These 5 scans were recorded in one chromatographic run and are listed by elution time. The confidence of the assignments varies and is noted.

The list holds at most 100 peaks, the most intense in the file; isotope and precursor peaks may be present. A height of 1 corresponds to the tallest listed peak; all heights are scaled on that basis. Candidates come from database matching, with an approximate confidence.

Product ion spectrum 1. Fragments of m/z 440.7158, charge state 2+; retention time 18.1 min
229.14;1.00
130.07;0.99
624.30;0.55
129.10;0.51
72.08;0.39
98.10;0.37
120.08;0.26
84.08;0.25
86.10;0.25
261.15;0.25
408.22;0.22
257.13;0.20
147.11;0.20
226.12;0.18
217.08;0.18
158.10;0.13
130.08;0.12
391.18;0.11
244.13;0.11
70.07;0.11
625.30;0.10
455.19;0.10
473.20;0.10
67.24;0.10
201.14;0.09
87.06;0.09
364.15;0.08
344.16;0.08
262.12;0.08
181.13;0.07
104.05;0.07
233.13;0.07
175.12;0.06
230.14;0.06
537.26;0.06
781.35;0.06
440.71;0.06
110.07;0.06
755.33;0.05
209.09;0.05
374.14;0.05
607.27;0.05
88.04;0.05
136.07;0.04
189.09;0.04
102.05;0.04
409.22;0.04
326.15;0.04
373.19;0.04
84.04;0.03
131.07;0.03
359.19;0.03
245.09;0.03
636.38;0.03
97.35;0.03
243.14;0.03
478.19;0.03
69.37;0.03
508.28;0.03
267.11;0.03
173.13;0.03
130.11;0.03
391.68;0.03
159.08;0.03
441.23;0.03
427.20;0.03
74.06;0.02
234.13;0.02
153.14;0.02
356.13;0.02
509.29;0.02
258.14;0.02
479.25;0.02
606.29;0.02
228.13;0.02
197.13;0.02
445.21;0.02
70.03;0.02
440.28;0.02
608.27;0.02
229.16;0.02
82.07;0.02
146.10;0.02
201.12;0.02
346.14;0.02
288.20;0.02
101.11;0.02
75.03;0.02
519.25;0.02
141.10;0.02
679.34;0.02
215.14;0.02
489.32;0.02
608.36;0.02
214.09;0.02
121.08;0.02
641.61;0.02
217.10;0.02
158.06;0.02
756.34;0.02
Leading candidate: (+26.02)-VMSEFNK
Confidence in the match: good
What each peak is:
mz,ion
229.14,a2
624.30,y5
129.10,y1-H2O
72.08,immonium V
98.10,a1
120.08,immonium F
84.08,immonium K-NH3
261.15,y2
408.22,y3
257.13,b2
147.11,y1
217.08,internal SE
130.08,y1-NH3
244.13,y2-NH3
625.30,y5 M+1
455.19,b4-H2O
473.20,b4
87.06,immonium N
364.15,internal SEF
344.16,b3
262.12,internal FN
104.05,immonium M
230.14,a2 M+1
537.26,y4
440.71,prec++
755.33,y6
607.27,y5-NH3
189.09,internal SE-CO
102.05,immonium E
409.22,y3 M+1
326.15,b3-H2O
84.04,immonium E-H2O
243.14,y2-H2O
478.19,internal SEFN
130.11,y1-H2O M+1
258.14,b2 M+1
606.29,y5-H2O
445.21,a4
346.14,internal SEF-H2O
101.11,immonium K
519.25,y4-H2O
121.08,immonium F M+1
756.34,y6 M+1

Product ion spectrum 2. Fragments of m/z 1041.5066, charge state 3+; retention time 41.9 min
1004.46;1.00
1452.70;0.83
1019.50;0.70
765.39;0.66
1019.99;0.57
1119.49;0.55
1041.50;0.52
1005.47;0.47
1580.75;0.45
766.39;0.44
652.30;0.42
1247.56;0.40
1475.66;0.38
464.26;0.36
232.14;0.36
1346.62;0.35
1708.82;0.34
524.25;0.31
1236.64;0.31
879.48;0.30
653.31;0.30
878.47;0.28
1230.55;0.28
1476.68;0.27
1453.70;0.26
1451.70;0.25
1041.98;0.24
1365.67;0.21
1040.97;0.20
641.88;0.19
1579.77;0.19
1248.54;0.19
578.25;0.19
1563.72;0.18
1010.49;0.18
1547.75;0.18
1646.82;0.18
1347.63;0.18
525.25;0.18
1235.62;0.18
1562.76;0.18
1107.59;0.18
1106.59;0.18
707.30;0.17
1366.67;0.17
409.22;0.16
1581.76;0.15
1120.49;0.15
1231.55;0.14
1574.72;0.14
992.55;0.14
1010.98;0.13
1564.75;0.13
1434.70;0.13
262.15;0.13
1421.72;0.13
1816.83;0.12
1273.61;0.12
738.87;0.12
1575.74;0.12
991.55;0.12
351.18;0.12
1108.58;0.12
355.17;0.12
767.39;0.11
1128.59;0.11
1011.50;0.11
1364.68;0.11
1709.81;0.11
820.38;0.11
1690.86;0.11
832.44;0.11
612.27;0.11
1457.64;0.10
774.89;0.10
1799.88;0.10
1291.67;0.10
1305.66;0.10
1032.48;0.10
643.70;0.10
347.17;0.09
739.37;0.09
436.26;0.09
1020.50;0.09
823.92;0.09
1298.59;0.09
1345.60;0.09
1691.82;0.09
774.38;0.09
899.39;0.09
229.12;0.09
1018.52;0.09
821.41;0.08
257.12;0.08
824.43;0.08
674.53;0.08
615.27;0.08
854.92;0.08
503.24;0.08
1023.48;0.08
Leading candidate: GGVHIPGVDVSSSLGGGAVEVQDPSLESGSN(+0.98)GR as its M+1 isotope
Confidence in the match: tentative
What each peak is:
mz,ion
1004.46,y10
765.39,b18-H2O++
1119.49,y11
1005.47,y10 M+1
1247.56,y12
1475.66,y14
464.26,b5
232.14,y2
1346.62,y13
1230.55,y12-NH3
578.25,y6
1646.82,b19
1347.63,y13 M+1
707.30,y7
1120.49,y11 M+1
1231.55,y12-NH3 M+1
1574.72,y15
1816.83,y19
738.87,b17++
351.18,b4
820.38,y8
832.44,b9
1457.64,y14-H2O
774.89,b18++ M+1
1305.66,b14
347.17,y3
739.37,b17++ M+1
436.26,a5
823.92,b19++
774.38,b18++
1018.52,b11
615.27,y12-H2O++

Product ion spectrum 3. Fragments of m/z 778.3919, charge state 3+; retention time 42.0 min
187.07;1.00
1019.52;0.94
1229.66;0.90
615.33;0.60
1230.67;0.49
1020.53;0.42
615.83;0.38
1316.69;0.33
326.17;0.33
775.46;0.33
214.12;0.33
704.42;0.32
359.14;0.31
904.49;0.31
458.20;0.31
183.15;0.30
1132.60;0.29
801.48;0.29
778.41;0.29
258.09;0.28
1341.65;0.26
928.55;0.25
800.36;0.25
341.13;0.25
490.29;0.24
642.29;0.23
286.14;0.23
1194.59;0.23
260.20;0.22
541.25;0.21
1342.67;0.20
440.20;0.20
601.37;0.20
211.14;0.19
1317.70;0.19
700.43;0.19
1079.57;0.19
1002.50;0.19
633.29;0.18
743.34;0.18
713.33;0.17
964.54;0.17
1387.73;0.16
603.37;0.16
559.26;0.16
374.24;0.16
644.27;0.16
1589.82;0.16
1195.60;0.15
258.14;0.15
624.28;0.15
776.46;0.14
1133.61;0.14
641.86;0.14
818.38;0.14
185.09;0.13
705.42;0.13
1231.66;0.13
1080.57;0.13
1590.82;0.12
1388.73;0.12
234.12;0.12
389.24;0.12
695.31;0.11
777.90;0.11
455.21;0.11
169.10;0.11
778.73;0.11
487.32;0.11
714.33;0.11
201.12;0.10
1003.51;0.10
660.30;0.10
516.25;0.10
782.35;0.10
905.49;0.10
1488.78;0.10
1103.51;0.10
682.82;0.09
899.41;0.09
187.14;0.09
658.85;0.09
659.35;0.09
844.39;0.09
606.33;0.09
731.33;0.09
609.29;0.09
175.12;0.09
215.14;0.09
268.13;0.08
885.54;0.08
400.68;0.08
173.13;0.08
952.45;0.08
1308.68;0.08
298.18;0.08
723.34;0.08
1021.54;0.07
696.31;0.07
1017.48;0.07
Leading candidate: GEVPC(+57.02)TVTTASPLDEATLTELK as its M+1 isotope
Confidence in the match: firm
What each peak is:
mz,ion
187.07,b2
1019.52,y9
1229.66,y11
615.33,y11++
1230.67,y11 M+1
1020.53,y9 M+1
615.83,y11++ M+1
1316.69,y12
326.17,internal EVP
775.46,y7
704.42,y6
359.14,internal PC(+57.02)T
904.49,y8
458.20,internal VPC(+57.02)T
183.15,internal PL-CO
1132.60,y10
258.09,internal PC(+57.02)
341.13,internal PC(+57.02)T-H2O
490.29,y4
286.14,b3
260.20,y2
211.14,internal PL
1317.70,y12 M+1
1002.50,y9-NH3
743.34,b7
1387.73,y13
603.37,y5
559.26,internal PC(+57.02)TVT
644.27,b6
1589.82,y15
258.14,a3
776.46,y7 M+1
1133.61,y10 M+1
185.09,internal SP
705.42,y6 M+1
1590.82,y15 M+1
1388.73,y13 M+1
389.24,y3
455.21,internal PLDE
201.12,internal TV
1003.51,y9-NH3 M+1
660.30,internal PC(+57.02)TVTT
905.49,y8 M+1
1488.78,y14
1103.51,b11
187.14,internal TL-CO
658.85,y12++
659.35,y12++ M+1
844.39,b8
606.33,y11-H2O++
215.14,internal TL
268.13,b3-H2O
173.13,internal TV-CO
298.18,internal SPL
1021.54,y9 M+2

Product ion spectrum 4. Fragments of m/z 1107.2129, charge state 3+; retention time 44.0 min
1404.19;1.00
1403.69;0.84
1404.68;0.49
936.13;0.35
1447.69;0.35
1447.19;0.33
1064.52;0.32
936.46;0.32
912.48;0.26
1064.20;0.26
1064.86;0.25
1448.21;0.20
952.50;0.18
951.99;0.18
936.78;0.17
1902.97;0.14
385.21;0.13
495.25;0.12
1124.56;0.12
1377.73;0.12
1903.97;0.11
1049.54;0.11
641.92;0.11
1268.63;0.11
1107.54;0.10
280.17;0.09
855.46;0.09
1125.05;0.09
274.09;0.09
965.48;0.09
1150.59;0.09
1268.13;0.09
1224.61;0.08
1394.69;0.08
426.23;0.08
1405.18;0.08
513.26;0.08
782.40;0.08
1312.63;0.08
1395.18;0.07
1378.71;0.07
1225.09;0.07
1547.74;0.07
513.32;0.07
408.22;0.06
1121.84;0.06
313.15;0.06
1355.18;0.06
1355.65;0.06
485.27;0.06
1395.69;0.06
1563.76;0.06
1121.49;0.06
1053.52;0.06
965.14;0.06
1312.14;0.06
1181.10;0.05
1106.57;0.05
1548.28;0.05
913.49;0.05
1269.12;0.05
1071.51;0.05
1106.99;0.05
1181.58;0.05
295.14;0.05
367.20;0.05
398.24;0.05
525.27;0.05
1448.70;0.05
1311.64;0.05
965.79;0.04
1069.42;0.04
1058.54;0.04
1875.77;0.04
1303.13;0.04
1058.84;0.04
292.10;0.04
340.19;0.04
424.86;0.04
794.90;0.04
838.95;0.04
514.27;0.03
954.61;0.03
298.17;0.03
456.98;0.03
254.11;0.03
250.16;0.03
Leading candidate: GAPSLSPSSSSLSEEPELWGGLTHGPSSAPQLR as its M+1 isotope
Confidence in the match: firm
What each peak is:
mz,ion
1404.19,b29++ M+1
1403.69,b29++
1404.68,b29++ M+2
1447.69,y28++ M+1
1447.19,y28++
1064.52,y31+++ M+1
912.48,y9
1064.20,y31+++
1064.86,y31+++ M+2
952.50,y18++ M+1
951.99,y18++
1902.97,y18
385.21,internal PSLS
495.25,b6-H2O
1124.56,y21++
1377.73,y14
1903.97,y18 M+1
1049.54,y10
1268.63,y24++ M+1
280.17,internal PSL-H2O
855.46,y8
1125.05,y21++ M+1
1150.59,y11
1268.13,y24++
1224.61,y23++
1394.69,y27-H2O++
426.23,b5
1405.18,b29++ M+3
513.26,b6
782.40,y15++
1312.63,y25++ M+2
1395.18,y27-H2O++ M+1
513.32,y4
408.22,b5-H2O
313.15,b4
1355.18,y26++
485.27,a6
1395.69,y27-H2O++ M+2
1563.76,b32-H2O++
1053.52,b12-H2O
1312.14,y25++ M+1
1181.10,y22++
913.49,y9 M+1
295.14,b4-H2O
525.27,y10++
1311.64,y25++
1303.13,y25-NH3++
340.19,internal PEL
838.95,y16++
298.17,internal PSL

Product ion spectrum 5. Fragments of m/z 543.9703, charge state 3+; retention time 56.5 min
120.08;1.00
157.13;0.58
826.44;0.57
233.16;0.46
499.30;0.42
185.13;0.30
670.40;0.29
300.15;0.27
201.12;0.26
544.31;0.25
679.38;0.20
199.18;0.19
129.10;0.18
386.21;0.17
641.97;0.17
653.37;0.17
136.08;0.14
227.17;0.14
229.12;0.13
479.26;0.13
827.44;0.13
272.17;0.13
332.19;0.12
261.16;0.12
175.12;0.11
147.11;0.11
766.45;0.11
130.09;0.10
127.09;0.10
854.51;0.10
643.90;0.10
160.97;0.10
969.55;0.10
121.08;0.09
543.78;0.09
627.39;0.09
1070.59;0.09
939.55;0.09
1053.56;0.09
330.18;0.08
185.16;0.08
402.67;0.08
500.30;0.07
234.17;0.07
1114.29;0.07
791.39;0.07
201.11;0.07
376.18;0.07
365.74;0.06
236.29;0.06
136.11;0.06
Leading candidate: AIDLFTDAIK(+43.01)LNPR
Confidence in the match: good
What each peak is:
mz,ion
120.08,immonium F
157.13,a2
233.16,internal LF-CO
499.30,y4
185.13,b2
670.40,y5
300.15,b3
201.12,internal ID-CO
386.21,y3
653.37,y5-NH3
229.12,internal ID
272.17,y2
261.16,internal LF
175.12,y1
854.51,y7
969.55,y8
121.08,immonium F M+1
1070.59,y9
1053.56,y9-NH3
500.30,y4 M+1
234.17,internal LF-CO M+1
376.18,internal DLF

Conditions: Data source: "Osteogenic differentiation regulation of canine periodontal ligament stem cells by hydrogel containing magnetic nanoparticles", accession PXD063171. The sample material stems from Canis lupus lupus. Sample conditions: material: periodontal ligament stem cells. The enzyme used for digestion was trypsin. Data acquired on Q Exactive.